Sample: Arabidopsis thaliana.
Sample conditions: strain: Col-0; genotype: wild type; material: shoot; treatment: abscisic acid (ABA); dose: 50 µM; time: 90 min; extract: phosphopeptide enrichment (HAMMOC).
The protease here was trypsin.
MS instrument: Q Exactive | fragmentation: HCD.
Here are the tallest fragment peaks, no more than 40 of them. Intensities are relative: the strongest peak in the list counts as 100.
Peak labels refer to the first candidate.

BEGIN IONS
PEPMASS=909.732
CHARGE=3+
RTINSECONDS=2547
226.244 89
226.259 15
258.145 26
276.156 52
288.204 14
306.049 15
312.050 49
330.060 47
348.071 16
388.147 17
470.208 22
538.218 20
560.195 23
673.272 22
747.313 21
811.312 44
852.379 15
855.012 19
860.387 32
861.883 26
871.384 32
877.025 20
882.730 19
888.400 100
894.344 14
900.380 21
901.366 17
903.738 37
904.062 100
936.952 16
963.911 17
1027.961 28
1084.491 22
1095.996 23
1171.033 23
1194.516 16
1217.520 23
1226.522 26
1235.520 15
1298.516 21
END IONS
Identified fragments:
276.156	y_2 +EK
538.218	y_4 +M(ox)D
811.312	y_7 +GTD
470.208	y_8 2+ +K
1298.516	y_11 +DED
963.911	y_17 2+
1027.961	y_18 2+ +K
1084.491	y_19 2+ +I
852.379	y_23 3+
871.384	y_24 3+ +G
388.147	b_4
560.195	b_6 +GD
673.272	b_7 +I
1217.520	b_12
1226.522	b_23 2+
258.145	y_2-H2O
747.313	y_13-NH3 2+
888.400	precursor-CH4SO 3+
903.738	precursor-H2O 3+
904.062	precursor-NH3 3+
Candidates:
* DGNTGDIKEEGTLVDEDKGTDM(ox)DEK [fairly confident]
Modifications: oxidation on M22; Calculated mass: 2726.1712 Da; Matched intensity: 57%; Bond coverage: 12 of 24; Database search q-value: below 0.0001; Precursor neutral mass: 2726.174 Da; Order taken from the database: N3-T4, G5-D6, E9-T12, L13-V14, D15-D17, G19-D21, M22-D23, E24-K25